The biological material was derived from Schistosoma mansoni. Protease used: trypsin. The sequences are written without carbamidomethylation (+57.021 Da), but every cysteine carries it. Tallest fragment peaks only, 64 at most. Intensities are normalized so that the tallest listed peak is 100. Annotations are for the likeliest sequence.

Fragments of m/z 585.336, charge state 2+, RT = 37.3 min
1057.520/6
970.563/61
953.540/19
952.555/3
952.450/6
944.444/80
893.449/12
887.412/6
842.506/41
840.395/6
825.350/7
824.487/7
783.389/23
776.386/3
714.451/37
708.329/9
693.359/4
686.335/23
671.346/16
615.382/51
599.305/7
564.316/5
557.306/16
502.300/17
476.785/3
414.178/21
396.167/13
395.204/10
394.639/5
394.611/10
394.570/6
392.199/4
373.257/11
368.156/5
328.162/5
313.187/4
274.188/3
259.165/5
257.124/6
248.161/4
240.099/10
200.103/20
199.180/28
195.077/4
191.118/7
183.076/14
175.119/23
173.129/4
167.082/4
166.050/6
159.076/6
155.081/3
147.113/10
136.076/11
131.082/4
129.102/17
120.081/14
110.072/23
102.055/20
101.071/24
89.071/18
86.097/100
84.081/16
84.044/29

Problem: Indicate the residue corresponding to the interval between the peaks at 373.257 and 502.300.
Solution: Between the peaks lies a gap of 129.043, matching glutamate (E), for which the residue mass is 129.043.

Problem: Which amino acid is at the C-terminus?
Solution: Arginine, R.

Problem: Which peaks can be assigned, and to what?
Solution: 84.044 -> imm E-H2O, 86.097 -> imm L/I, 101.071 -> imm Q, 102.055 -> imm E, 175.119 -> y1, 183.076 -> b2-NH3, 200.103 -> b2, 257.124 -> int(QQ), 274.188 -> y2, 328.162 -> b3, 373.257 -> y3, 476.785 -> y8-H2O 2+, 502.300 -> y4, 615.382 -> y5, 714.451 -> y6, 842.506 -> y7, 952.555 -> y8-H2O, 953.540 -> y8-NH3, 970.563 -> y8

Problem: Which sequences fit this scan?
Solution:
#1 AQQQVLEVVR, probability 99%
Further peaks fit a co-eluting peptide: EFHLGDSGEPSSTYTK (3+, m/z 585.60): 147.113 -> y1, 248.161 -> y2, 414.178 -> b3, 599.305 -> y5, 686.335 -> y6, 783.389 -> y7